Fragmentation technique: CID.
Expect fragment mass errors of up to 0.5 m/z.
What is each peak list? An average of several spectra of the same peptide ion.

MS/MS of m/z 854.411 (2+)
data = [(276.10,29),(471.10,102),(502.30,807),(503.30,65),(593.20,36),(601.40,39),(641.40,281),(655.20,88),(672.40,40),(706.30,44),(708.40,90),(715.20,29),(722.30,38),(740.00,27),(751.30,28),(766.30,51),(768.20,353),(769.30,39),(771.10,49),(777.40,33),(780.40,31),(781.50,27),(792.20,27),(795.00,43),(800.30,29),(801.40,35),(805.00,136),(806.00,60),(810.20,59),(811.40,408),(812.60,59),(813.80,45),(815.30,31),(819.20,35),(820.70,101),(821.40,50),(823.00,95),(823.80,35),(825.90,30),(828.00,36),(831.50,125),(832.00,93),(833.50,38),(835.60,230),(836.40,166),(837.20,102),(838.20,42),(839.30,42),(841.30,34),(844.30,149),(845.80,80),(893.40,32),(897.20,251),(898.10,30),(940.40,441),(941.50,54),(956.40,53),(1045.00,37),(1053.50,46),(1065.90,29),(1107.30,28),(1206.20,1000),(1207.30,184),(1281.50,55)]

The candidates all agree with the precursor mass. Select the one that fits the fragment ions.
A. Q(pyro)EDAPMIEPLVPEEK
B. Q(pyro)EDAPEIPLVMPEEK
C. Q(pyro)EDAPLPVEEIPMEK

A fits best.

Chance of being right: 99%
Peak labels:
- y4, 502.30
- y8, 940.40
- y7, 811.40
- b7, 768.20
- y11^2, 641.40
- b8, 897.20
- y8^2, 471.10
- b6, 655.20
- y4+i, 503.30
- y7+i, 812.60
- y11, 1281.50
- y8+i, 941.50
- y9, 1053.50
- b7+i, 769.30
- b8+i, 898.10
- y2, 276.10
- b7-17, 751.30
- b10, 1107.30